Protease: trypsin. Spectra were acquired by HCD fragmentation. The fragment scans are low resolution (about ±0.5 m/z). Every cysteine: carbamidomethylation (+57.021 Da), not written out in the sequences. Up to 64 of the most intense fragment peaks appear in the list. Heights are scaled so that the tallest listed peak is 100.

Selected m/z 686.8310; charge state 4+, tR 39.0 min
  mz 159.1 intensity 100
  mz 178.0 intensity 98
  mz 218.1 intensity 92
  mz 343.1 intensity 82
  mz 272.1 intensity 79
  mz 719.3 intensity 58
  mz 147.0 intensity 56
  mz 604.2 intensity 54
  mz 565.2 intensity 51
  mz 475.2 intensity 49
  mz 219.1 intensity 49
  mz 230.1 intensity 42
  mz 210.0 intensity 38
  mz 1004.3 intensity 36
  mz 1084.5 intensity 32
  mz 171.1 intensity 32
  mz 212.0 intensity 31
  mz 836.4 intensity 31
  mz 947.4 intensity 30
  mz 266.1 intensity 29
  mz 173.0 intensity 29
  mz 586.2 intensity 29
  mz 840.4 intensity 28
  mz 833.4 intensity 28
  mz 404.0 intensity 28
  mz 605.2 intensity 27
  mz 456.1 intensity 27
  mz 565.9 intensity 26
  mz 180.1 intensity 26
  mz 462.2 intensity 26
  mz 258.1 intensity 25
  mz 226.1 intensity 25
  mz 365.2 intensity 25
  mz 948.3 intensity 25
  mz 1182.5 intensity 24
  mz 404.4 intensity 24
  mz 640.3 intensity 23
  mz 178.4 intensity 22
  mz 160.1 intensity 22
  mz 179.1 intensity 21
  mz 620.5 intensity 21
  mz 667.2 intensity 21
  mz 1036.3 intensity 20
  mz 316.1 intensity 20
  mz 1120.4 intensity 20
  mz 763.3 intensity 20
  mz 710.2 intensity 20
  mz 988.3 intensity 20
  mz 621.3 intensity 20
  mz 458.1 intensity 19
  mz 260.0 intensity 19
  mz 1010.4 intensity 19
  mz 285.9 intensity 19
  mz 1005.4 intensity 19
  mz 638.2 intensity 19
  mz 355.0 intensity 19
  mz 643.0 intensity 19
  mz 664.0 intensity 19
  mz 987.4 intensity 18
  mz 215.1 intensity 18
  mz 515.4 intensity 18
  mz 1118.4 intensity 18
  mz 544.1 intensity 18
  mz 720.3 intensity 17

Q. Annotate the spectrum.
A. 159.1 is imm. W, 218.1 is y2, 343.1 is b4, 272.1 is b3, 719.3 is y6, 147.0 is y1, 604.2 is y5, 475.2 is y4, 1004.3 is y9, 836.4 is b8-18, 947.4 is y8, 173.0 is b2, 833.4 is y7, 404.0 is y3, 605.2 is y5 isotope, 462.2 is a5, 1182.5 is b11, 667.2 is y12^2, 763.3 is b14^2, 1005.4 is y9 isotope, 638.2 is b18^3, 987.4 is y9-17, 1118.4 is y10, 720.3 is y6 isotope

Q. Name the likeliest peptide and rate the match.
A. GDVAFVKHQTVTQNTNGNNDEAWAK
Confidence: secure

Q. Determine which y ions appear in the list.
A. y1, y2, y3, y4, y5, y6, y7, y8, y9, y10 and y12.

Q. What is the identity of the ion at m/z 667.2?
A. The signal at m/z 667.2 is annotated y12^2: the last 12 residues (NTNGNNDEAWAK), charge 2+.

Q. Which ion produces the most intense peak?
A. m/z: 159.1 | Ion: imm. W | Description: the immonium ion of tryptophan

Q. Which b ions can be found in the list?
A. b2, b3, b4, b11, b14 and b18.